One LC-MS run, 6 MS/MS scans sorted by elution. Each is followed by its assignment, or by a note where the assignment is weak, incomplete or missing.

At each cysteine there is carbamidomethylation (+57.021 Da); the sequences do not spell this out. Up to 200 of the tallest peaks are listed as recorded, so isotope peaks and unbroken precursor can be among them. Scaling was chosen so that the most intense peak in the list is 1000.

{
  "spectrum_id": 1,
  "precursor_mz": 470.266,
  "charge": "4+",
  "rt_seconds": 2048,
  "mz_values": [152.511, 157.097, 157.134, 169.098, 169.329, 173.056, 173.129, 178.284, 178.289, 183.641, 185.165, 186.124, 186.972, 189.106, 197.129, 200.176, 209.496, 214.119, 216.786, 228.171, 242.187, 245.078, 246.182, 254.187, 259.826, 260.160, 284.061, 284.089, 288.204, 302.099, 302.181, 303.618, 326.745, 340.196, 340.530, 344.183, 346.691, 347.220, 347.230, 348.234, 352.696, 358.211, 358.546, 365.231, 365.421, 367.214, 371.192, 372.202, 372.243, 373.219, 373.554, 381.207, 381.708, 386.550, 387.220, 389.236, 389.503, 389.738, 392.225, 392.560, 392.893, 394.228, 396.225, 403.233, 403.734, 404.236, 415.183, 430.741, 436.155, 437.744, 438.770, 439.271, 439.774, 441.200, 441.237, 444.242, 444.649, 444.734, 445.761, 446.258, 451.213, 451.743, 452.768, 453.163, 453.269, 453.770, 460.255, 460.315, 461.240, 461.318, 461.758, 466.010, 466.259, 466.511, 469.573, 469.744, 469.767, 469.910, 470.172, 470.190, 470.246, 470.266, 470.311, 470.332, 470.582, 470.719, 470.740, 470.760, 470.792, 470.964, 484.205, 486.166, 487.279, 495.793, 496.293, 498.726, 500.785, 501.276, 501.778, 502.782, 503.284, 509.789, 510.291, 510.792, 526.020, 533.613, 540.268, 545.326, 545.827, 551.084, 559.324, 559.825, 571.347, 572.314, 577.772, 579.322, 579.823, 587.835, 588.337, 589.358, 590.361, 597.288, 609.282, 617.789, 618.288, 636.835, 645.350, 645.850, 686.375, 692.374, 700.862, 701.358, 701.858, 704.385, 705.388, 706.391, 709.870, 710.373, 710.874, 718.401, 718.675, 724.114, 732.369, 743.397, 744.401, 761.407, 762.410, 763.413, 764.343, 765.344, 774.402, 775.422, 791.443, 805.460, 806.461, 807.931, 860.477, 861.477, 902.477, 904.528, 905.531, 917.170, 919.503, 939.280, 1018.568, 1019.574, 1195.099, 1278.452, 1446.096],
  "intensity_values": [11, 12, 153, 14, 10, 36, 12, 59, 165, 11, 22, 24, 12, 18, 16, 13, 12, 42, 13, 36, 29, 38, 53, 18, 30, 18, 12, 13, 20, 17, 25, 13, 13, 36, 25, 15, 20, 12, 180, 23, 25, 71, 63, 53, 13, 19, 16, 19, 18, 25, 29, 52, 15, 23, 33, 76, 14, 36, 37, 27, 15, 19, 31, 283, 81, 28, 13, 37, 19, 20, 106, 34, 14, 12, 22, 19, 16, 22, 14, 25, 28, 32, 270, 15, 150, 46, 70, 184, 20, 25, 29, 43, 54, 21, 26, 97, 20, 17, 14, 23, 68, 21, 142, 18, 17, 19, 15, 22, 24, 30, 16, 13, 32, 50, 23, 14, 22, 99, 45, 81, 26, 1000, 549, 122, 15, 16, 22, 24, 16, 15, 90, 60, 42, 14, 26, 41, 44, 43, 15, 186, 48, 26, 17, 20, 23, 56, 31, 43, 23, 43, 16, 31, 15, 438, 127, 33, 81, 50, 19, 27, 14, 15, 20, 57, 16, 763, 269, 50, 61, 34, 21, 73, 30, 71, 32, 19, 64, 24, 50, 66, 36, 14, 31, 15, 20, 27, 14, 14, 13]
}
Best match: VKHPSE(+14.02)IVNVGDEITVK 80%
Labelled peaks:
509.789	b9++
761.407	y7
510.291	b9++ isotope
704.385	y6
403.233	b7++
452.768	b8++
762.410	y7 isotope
589.358	y5
460.315	y4
347.230	y3
453.269	b8++ isotope
705.388	y6 isotope
510.792	b9++ 2nd isotope
501.276	b9-NH3++
559.324	b10++
403.734	b7++ isotope
709.870	b13++
805.460	b7
904.528	b8
860.477	y8
559.825	b10++ isotope
743.397	y7-H2O
636.835	b12-NH3++
466.259	precursor-NH3++++ isotope
365.231	b3
246.182	y2
381.207	y7++
710.373	b13++ isotope
763.413	y7 2nd isotope
590.361	y5 isotope
453.770	b8++ 2nd isotope
501.778	b9-NH3++ isotope
579.823	b11-NH3++ isotope
466.010	precursor-NH3++++
587.835	b11++
692.374	b6
645.850	b12++ isotope
214.119	internal VN
571.347	y5-H2O
579.322	b11-NH3++
245.078	internal DE
392.225	b11+++
430.741	y8++
173.056	internal GD
340.196	b9+++
228.171	b2
905.531	b8 isotope
706.391	y6 2nd isotope
806.461	b7 isotope
701.358	b13-NH3++
645.350	b12++
373.554	b10+++ isotope
404.236	b7++ 2nd isotope
392.560	b11+++ isotope
373.219	b10+++
461.318	y4 isotope
352.696	y6++
302.181	b8+++
340.530	b9+++ isotope
861.477	y8 isotope
186.124	internal VN-CO
686.375	y6-H2O
348.234	y3 isotope
441.237	internal PSE(+14.02)I
500.785	b9-H2O++
466.511	precursor-NH3++++ 2nd isotope
470.266	precursor++++
346.691	b6++
1018.568	b9
372.202	y7-H2O++
710.874	b13++ 2nd isotope
807.931	b15-H2O++
394.228	b7-H2O++
302.099	internal GDE
744.401	y7-H2O isotope
700.862	b13-H2O++
701.858	b13-NH3++ isotope
588.337	b11++ isotope
392.893	b11+++ 2nd isotope
344.183	y6-NH3++
381.708	y7++ isotope
415.183	internal GDEI
200.176	a2
284.089	internal GDE-H2O
347.220	b3-H2O
157.097	internal VG

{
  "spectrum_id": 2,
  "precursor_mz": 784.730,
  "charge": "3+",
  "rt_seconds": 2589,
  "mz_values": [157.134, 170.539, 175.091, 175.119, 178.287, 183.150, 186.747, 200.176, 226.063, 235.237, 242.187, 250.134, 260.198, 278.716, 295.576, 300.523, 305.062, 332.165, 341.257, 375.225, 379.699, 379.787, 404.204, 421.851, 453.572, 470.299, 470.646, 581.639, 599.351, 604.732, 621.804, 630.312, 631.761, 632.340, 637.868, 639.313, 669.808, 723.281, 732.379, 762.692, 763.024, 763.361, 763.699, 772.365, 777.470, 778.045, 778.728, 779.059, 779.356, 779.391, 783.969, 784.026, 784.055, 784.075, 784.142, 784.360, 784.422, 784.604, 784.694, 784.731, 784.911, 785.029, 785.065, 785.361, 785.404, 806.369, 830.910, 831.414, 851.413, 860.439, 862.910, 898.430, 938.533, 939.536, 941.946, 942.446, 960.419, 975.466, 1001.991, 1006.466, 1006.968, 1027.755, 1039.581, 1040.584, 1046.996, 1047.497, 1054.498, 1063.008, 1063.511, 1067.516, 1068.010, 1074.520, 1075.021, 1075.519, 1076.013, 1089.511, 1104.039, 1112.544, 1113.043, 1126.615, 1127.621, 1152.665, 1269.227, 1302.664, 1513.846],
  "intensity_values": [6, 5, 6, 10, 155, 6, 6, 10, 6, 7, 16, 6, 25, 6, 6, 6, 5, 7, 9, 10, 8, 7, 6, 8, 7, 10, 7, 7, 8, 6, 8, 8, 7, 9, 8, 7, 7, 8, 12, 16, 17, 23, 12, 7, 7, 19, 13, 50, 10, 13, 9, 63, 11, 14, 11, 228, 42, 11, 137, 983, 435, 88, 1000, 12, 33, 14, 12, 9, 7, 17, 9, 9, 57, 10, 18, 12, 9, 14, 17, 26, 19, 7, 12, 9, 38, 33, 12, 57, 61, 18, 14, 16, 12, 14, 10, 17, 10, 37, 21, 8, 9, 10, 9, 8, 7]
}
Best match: unidentified

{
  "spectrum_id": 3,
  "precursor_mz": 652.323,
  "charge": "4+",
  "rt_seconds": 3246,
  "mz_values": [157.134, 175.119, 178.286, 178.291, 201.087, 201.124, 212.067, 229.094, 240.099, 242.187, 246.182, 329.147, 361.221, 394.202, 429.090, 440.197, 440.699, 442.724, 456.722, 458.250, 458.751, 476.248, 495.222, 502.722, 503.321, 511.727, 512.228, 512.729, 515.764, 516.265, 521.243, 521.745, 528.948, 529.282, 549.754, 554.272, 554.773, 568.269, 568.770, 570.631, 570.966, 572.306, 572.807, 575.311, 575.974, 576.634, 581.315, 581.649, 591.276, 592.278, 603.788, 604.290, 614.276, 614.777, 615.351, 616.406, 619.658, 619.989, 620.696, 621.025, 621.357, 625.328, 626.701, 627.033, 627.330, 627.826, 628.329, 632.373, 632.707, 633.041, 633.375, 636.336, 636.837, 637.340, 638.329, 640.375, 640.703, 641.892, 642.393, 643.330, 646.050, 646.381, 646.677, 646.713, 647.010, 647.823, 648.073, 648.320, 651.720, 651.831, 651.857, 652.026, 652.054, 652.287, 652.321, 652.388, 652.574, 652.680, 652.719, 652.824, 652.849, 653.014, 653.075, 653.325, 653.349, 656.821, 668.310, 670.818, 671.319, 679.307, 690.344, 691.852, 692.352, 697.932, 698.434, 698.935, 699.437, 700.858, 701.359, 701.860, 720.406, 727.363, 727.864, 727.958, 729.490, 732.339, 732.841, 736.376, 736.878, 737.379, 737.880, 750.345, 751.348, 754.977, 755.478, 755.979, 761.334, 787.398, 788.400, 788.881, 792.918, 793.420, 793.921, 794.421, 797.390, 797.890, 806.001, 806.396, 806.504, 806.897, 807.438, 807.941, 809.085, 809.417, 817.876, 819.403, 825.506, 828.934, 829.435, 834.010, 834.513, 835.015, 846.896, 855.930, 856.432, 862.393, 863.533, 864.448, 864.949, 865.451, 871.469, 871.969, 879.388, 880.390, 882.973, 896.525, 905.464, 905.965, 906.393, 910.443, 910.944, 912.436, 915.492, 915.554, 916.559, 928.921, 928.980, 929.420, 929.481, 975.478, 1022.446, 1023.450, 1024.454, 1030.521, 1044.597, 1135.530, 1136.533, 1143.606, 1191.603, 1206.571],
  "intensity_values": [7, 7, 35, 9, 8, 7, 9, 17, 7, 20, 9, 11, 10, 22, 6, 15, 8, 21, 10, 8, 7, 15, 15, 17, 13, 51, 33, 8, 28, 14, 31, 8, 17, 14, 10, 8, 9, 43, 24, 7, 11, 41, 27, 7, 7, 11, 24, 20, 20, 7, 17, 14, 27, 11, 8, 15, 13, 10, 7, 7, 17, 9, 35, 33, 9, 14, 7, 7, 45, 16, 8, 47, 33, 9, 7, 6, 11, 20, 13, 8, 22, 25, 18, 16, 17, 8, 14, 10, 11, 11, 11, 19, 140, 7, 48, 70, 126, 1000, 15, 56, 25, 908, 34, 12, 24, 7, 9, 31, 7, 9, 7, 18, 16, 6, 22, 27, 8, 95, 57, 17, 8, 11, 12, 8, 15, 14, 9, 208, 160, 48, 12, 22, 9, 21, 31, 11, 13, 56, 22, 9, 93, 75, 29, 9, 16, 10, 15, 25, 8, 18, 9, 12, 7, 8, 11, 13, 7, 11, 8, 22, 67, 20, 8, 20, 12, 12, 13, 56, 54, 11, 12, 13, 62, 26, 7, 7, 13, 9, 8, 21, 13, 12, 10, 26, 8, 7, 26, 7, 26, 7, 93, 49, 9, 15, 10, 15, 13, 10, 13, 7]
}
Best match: LDHEPSAEE(+14.02)IAEQLDKPVDDVSR 90%
Labelled peaks:
736.376	y13++
736.878	y13++ isotope
652.574	precursor++++ isotope
700.858	y12++
792.918	y14++
1022.446	b9
793.420	y14++ isotope
879.388	b8
701.359	y12++ isotope
787.398	y7
652.824	precursor++++ 2nd isotope
864.448	y15++
864.949	y15++ isotope
511.727	b9++
1023.450	b9 isotope
652.321	precursor++++
737.379	y13++ 2nd isotope
636.336	y11++
568.269	b10++
572.306	y10++
653.075	precursor++++ 3rd isotope
636.837	y11++ isotope
512.228	b9++ isotope
793.921	y14++ 2nd isotope
515.764	y9++
572.807	y10++ isotope
880.390	b8 isotope
568.770	b10++ isotope
788.400	y7 isotope
394.202	y7++
750.345	b7
910.443	b16++
591.276	y5
855.930	y15-NH3++
691.852	y12-H2O++
603.788	b11++
528.948	y14+++
502.722	b9-H2O++
701.860	y12++ 2nd isotope
692.352	y12-H2O++ isotope
440.197	b8++
1135.530	b10
1030.521	y9
476.248	y4
495.222	b4
732.339	b13++
627.826	y11-NH3++
648.073	precursor-H2O++++ isotope
529.282	y14+++ isotope
516.265	y9++ isotope
604.290	b11++ isotope
910.944	b16++ isotope
1136.533	b10 isotope
727.864	y13-NH3++
856.432	y15-NH3++ isotope
737.880	y13++ 3rd isotope
329.147	internal AEQ
576.634	y15+++
865.451	y15++ 2nd isotope
648.320	precursor-H2O++++ 2nd isotope
361.221	y3
1143.606	y10
915.492	y8
751.348	b7 isotope
794.421	y14++ 3rd isotope
668.310	b12++
1024.454	b9 2nd isotope
732.841	b13++ isotope
627.330	y11-H2O++
637.340	y11++ 2nd isotope
788.881	b14++
679.307	b6
201.087	internal AE
512.729	b9++ 2nd isotope
458.250	y8++
440.699	b8++ isotope
643.330	y17+++
647.823	precursor-H2O++++
628.329	y11-NH3++ isotope
690.344	y6
592.278	y5 isotope
458.751	y8++ isotope
1206.571	b11
175.119	y1
201.124	a2

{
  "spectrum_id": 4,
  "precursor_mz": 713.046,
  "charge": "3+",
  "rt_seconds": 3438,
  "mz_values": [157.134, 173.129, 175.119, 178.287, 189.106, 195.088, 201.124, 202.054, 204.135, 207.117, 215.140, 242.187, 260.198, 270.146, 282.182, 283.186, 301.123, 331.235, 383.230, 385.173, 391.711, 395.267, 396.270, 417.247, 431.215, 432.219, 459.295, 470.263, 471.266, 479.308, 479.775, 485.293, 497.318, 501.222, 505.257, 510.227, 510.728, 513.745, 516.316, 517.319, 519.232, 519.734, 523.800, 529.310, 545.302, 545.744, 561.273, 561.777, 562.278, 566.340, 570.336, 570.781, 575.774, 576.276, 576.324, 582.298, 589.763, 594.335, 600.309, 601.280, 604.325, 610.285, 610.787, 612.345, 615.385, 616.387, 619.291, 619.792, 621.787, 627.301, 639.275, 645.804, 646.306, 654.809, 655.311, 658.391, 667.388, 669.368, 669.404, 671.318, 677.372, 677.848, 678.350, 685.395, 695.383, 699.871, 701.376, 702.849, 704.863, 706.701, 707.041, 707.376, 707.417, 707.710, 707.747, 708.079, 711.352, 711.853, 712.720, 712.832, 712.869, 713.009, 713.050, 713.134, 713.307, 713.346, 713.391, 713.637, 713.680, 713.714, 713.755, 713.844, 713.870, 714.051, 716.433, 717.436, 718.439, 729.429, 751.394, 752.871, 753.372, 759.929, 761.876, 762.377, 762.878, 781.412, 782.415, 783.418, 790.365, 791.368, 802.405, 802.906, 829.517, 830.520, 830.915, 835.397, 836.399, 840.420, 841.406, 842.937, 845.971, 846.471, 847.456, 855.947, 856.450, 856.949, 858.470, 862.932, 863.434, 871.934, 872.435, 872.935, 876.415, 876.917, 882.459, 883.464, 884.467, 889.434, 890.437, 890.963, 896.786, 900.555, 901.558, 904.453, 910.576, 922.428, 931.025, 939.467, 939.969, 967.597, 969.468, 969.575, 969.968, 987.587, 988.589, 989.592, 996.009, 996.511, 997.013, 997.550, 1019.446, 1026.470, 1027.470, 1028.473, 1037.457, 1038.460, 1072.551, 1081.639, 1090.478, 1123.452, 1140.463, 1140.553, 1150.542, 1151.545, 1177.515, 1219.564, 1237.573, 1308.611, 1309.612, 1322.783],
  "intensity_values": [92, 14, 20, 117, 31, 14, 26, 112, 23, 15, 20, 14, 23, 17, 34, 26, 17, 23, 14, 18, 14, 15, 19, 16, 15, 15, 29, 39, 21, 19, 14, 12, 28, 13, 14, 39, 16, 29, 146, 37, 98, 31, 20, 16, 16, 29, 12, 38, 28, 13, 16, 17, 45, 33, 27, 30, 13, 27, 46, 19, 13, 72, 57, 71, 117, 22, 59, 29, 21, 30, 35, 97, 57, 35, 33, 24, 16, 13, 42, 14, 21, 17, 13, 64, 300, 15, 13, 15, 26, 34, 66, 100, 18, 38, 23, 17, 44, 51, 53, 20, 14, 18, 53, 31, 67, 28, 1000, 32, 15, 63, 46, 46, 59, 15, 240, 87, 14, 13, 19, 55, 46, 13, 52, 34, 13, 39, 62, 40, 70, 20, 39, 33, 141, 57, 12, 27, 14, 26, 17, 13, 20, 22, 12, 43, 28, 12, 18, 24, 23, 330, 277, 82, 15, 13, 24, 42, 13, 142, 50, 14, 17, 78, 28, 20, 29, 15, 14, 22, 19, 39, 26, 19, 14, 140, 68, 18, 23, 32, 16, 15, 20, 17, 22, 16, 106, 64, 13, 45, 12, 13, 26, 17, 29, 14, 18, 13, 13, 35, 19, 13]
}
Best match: E(+14.02)EQHTPVSDISALTVGQALK 45%; EE(+14.02)QHTPVSDISALTVGQALK 45%
Labelled peaks (top candidate):
716.433	y7
516.316	y5
829.517	y8
987.587	y10
615.385	y6
1037.457	b9
707.376	precursor-NH3+++
519.232	b9++
645.804	b12-H2O++
717.436	y7 isotope
900.555	y9
610.285	b11-H2O++
988.589	y10 isotope
707.041	precursor-H2O+++
1038.460	b9 isotope
619.291	b11++
646.306	b12-H2O++ isotope
610.787	b11-H2O++ isotope
830.520	y8 isotope
752.871	b14-H2O++
713.050	precursor+++
761.876	b14++
711.853	b13++ isotope
753.372	b14-H2O++ isotope
575.774	b10++
711.352	b13++
510.227	b9-H2O++
802.405	b15-H2O++
707.710	precursor-NH3+++ isotope
517.319	y5 isotope
1308.611	b12
654.809	b12++
639.275	b5
762.377	b14++ isotope
655.311	b12++ isotope
802.906	b15-H2O++ isotope
576.276	b10++ isotope
996.511	b19++ isotope
519.734	b9++ isotope
459.295	y4
1150.542	b10
619.792	b11++ isotope
901.558	y9 isotope
835.397	b7
201.124	internal IS
260.198	y2
331.235	y3
996.009	b19++
939.467	b18++
616.387	y6 isotope
215.140	internal LT
1019.446	b9-H2O
969.575	y10-H2O
939.969	b18++ isotope
1309.612	b12 isotope
989.592	y10 2nd isotope
997.013	b19++ 2nd isotope
510.728	b9-H2O++ isotope
922.428	b8
173.129	internal IS-CO
836.399	b7 isotope
1151.545	b10 isotope
242.187	y2-H2O
718.439	y7 2nd isotope
1237.573	b11
1219.564	b11-H2O
762.878	b14++ 2nd isotope
485.293	y10-H2O++
830.915	b16-H2O++

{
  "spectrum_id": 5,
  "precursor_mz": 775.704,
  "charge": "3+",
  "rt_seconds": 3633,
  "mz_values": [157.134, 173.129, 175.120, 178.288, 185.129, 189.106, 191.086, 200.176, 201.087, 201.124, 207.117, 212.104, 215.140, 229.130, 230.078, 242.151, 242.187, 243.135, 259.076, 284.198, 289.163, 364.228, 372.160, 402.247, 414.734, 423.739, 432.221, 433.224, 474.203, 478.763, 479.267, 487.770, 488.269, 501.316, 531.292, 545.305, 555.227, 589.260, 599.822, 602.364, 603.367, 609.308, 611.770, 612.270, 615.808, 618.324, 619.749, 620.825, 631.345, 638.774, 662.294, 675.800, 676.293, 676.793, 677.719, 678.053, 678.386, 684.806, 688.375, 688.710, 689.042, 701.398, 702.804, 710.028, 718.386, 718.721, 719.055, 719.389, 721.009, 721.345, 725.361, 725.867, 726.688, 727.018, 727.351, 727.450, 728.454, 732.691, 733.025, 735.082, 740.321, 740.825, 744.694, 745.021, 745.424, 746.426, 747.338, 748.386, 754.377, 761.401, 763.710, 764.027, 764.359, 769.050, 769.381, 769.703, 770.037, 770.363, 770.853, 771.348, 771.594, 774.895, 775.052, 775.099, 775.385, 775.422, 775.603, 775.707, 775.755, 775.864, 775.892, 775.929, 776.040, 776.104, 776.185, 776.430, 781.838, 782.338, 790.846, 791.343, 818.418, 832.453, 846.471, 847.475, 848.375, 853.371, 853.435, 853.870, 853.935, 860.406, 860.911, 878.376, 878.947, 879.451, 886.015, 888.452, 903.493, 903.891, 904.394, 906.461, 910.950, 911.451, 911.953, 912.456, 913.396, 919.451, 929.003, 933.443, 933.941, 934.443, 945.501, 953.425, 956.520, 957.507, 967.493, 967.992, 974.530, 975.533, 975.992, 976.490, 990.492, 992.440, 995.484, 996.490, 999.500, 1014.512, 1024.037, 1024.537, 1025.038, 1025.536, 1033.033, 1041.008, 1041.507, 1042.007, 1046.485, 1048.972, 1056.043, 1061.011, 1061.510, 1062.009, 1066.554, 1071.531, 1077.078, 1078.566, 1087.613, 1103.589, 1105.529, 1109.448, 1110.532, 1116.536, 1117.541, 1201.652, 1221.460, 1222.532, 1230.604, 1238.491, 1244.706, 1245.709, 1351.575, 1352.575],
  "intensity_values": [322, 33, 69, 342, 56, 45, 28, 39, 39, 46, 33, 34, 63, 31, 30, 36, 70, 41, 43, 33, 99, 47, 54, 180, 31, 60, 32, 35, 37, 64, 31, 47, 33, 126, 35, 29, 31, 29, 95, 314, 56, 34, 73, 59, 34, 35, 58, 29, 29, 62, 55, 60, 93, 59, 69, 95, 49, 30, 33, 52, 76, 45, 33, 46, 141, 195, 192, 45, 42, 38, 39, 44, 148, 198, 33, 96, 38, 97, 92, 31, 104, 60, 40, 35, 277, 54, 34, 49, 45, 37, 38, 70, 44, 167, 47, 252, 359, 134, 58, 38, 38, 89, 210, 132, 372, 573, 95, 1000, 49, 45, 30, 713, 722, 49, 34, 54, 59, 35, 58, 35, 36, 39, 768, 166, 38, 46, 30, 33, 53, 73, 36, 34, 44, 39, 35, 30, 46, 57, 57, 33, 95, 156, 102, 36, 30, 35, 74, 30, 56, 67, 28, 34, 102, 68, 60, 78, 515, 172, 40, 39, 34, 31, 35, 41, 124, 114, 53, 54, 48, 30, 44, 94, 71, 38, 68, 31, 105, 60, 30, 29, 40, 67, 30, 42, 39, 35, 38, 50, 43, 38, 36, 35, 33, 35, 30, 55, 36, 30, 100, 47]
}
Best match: IQ(+0.98)M(+15.99)ACCLVATGEAATISDGLAR 70%
Labelled peaks:
775.707	precursor+++
974.530	y10
770.037	precursor-H2O+++ isotope
769.703	precursor-H2O+++
975.533	y10 isotope
956.520	y10-H2O
1351.575	b12
175.120	y1
957.507	y10-NH3
478.763	y10-H2O++
215.140	a2
372.160	b3-H2O
1352.575	b12 isotope
487.770	y10++
903.493	y9
243.135	b2
832.453	y8
618.324	y6
531.292	y5
1222.532	b11
488.269	y10++ isotope
479.267	y10-H2O++ isotope
229.130	y2-NH3

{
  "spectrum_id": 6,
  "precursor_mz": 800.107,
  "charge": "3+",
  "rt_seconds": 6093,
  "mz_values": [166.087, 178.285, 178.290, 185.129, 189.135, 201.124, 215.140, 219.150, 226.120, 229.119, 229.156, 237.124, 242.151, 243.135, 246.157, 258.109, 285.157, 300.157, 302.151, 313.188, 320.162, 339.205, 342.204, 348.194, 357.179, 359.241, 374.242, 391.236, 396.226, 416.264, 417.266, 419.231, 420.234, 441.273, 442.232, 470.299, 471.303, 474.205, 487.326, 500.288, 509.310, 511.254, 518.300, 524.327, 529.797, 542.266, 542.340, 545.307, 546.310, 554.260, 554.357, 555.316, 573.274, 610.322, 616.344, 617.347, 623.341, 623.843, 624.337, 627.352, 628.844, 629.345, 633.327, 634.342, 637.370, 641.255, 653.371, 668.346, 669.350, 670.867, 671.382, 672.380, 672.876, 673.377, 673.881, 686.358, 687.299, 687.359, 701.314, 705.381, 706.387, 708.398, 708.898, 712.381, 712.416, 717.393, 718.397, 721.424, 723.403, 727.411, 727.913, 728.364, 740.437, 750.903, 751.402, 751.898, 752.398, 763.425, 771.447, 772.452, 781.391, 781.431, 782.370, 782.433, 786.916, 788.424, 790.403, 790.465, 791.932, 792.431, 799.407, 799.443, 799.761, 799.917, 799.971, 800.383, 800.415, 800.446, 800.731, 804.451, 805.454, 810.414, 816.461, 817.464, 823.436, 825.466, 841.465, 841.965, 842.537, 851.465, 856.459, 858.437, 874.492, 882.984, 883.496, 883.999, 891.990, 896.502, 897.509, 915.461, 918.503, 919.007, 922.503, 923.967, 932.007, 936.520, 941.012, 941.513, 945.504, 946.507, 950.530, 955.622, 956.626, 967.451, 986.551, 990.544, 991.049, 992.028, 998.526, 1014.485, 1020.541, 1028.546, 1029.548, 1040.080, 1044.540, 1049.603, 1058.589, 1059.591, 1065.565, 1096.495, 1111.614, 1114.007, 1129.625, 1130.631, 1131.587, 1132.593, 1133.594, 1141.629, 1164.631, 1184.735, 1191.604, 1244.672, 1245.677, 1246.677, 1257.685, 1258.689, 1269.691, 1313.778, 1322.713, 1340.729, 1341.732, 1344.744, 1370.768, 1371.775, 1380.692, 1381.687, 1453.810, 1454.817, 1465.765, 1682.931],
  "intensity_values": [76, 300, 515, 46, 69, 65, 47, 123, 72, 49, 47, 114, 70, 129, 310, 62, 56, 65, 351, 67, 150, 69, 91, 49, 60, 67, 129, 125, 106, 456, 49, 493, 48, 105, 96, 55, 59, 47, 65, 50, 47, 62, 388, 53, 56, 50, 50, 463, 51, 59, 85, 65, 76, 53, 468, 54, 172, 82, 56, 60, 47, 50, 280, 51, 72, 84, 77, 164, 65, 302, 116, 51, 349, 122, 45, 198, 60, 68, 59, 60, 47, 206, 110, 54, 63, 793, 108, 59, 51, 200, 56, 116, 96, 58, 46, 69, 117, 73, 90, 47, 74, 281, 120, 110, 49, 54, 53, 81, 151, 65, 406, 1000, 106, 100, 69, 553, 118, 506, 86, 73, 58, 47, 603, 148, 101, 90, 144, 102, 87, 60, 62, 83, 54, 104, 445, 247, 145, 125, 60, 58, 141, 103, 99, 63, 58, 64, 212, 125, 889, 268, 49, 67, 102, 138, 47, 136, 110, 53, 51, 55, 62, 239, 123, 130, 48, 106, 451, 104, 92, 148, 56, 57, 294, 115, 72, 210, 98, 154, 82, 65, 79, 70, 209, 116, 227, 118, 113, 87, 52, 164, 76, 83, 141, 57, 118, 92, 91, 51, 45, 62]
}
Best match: ATFVVDPQGIIQAIEVTAEGIGR(+14.02) 90%
Labelled peaks:
945.504	y9
717.393	y7
816.461	y8
419.231	b4
616.344	y6
545.307	y5
416.264	y4
1058.589	y10
883.496	y17++
518.300	b5
302.151	b3-H2O
246.157	y2
1129.625	y11
633.327	b6
946.507	y9 isotope
883.999	y17++ isotope
1028.546	b10
1257.685	y12
941.012	y18++
1340.729	b13
1141.629	b11
320.162	b3
817.464	y8 isotope
1370.768	y13
990.544	y19++
1040.080	y20++
243.135	internal IE
941.513	y18++ isotope
391.236	a4
1029.548	b10 isotope
1258.689	y12 isotope
1130.631	y11 isotope
1269.691	b12
991.049	y19++ isotope
718.397	y7 isotope
396.226	internal PQGI
1059.591	y10 isotope
442.232	internal QAIE
1453.810	b14
342.204	internal IEV
858.437	b8
1341.732	b13 isotope
226.120	internal PQ
637.370	internal PQGIIQ
242.151	internal IQ
189.135	y1
313.188	internal IQA
359.241	y3
201.124	internal VT
300.157	internal EGI
258.109	internal AEG
357.179	internal EGIG
932.007	y18-H2O++
915.461	b9
1371.775	y13 isotope
1111.614	y11-H2O
529.797	y10++
617.347	y6 isotope
874.492	y17-H2O++
1322.713	b13-H2O
1454.817	b14 isotope
546.310	y5 isotope
500.288	b5-H2O
629.345	y12++
229.119	internal EV
417.266	y4 isotope
348.194	internal TFV
420.234	b4 isotope
509.310	internal PQGII
215.140	internal IE-CO
185.129	internal AI

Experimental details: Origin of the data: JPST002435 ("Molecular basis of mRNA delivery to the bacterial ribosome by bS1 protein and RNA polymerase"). The sample analysed here came from Escherichia coli. The sample: fraction: peptide SEC fraction 8. Digestion enzyme: trypsin. MS/MS on Orbitrap Fusion Lumos, fragmentation by HCD.